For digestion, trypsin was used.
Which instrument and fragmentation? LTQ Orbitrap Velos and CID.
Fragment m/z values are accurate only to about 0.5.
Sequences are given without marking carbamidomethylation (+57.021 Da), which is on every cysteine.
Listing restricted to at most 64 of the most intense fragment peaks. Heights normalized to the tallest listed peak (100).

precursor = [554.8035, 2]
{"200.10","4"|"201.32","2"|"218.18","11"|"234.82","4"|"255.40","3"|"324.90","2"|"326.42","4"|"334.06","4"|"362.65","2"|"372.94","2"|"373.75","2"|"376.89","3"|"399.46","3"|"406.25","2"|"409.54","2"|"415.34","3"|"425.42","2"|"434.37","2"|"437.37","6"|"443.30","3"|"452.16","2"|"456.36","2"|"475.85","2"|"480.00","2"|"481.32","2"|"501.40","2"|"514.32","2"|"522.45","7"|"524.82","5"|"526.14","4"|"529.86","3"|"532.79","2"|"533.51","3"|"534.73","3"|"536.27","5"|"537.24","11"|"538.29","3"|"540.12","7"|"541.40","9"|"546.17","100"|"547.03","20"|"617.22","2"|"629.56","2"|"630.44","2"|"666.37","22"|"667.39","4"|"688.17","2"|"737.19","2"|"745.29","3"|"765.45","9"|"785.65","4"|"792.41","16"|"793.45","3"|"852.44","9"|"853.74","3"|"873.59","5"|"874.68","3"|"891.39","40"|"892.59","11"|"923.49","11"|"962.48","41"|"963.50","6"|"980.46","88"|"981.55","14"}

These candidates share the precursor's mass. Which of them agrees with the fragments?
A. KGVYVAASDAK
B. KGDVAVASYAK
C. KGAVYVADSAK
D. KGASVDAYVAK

D fits best. Matched b and y ion counts: 7 for A, 6 for B, 8 for C and 14 for D.

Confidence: 99%
Matched peaks:
546.17,precursor-H2O(2+)
980.46,y10
962.48,b10
891.39,b9
666.37,y6
792.41,b8
981.55,y10 isotope
892.59,b9 isotope
218.18,y2
923.49,y9
541.40,b6-NH3
765.45,y7
852.44,y8
200.10,y2-H2O
667.39,y6 isotope
443.30,b5
793.45,b8 isotope